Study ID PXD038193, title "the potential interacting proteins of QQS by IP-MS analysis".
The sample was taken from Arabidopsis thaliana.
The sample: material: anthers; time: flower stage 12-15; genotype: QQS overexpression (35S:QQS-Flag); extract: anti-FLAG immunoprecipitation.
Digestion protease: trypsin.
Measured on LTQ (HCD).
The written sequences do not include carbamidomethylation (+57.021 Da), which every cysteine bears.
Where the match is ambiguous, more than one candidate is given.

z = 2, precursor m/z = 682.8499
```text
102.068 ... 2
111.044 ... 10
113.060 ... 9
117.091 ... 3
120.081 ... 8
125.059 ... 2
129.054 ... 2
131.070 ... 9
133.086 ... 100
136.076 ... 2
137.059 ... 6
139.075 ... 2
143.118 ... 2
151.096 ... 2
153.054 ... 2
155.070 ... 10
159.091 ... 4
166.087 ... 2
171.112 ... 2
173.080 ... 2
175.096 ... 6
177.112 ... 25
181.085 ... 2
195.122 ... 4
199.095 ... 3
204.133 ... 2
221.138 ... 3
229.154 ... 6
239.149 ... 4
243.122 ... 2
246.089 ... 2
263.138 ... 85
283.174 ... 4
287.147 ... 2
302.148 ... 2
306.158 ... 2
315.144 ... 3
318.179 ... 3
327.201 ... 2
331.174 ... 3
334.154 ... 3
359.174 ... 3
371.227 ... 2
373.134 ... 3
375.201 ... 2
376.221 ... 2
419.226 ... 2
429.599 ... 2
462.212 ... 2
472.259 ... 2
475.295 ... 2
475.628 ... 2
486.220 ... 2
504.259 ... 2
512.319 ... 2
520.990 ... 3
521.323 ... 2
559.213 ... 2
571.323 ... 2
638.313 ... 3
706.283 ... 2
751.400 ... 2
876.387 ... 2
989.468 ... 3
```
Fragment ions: y1 +F (166.087); y2 +P (263.138); y3 +I (376.221); b2 +GI (171.112); b3 +F (318.179); b4 +W (504.259); b7 +QED (876.387); b8 +I (989.468); a2 (143.118); internal QED (373.134); internal FWQ (462.212); internal QEDI (486.220); internal WQED (559.213); immonium F (120.081); immonium W (159.091)
Assignment: GIFWQEDIIPF (prob. 0.99)
Mods: none | Mass error: +2.9 ppm | Matched intensity: 31% | Cleavages seen: 7 of 10 | From protein: UDP-arabinopyranose mutase 1 (RGP1, Q9SRT9) | Residues: 289-299 | Species: Arabidopsis thaliana | Precursor neutral mass: 1363.685 Da | Termini: one end was not made by the enzyme